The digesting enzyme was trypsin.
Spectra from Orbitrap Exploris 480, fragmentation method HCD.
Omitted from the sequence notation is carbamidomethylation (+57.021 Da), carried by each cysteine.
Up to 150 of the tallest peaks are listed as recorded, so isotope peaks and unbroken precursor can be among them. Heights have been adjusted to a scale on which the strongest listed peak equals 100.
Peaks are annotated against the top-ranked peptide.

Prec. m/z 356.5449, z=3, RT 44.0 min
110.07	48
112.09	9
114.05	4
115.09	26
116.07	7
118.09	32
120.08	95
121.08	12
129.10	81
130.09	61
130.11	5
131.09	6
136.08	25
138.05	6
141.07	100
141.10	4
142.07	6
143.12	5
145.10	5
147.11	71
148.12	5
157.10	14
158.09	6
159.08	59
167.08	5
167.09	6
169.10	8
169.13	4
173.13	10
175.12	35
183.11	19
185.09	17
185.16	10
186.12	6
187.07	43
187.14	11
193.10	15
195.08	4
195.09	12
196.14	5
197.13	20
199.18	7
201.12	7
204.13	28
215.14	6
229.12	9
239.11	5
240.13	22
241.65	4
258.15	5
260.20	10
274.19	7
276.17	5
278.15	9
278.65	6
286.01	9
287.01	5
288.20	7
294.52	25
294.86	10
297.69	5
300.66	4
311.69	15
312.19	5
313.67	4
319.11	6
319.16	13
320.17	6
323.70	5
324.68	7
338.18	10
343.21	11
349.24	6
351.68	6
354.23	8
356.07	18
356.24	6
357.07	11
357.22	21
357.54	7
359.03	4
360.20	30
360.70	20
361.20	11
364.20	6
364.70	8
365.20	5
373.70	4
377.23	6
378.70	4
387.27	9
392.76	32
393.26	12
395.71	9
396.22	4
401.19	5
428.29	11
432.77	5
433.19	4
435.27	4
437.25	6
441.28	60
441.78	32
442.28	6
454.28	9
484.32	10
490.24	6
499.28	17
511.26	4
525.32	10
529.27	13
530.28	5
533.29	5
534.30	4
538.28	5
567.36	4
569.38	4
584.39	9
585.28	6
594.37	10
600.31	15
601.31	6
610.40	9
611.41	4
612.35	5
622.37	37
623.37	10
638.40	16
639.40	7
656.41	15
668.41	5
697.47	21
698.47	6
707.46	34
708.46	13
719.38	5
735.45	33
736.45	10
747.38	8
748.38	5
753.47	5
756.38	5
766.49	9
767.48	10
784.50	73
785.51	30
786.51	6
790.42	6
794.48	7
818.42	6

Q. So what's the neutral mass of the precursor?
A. Computed: 1066.613 Da. Method: (m/z − 1.00728) × 3.

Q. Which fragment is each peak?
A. 112.09 immonium R-17, 129.10 y1-18, 130.09 y1-17, 130.11 y1-18 isotope, 131.09 y1-17 isotope, 147.11 y1, 148.12 y1 isotope, 159.08 a2, 187.07 b2, 260.20 y2, 294.52 y8^3, 294.86 y8^3 isotope, 349.24 y6^2, 357.22 int SLR, 360.20 b7-18^2, 360.70 b7-18^2 isotope, 361.20 b7-18^2 2nd isotope, 392.76 y7^2, 393.26 y7^2 isotope, 395.71 b8-18^2, 396.22 b8-18^2 isotope, 428.29 y4, 432.77 y8-17^2, 441.28 y8^2, 441.78 y8^2 isotope, 442.28 y8^2 2nd isotope, 454.28 int PSLR, 567.36 y5-17, 584.39 y5, 622.37 int PSLRPA, 623.37 int PSLRPA isotope, 697.47 y6, 698.47 y6 isotope, 719.38 b7-18, 766.49 y7-18, 767.48 y7-17, 784.50 y7, 785.51 y7 isotope, 786.51 y7 2nd isotope, 790.42 b8-18

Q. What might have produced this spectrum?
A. ADPSLRPALK
Posterior probability: 99%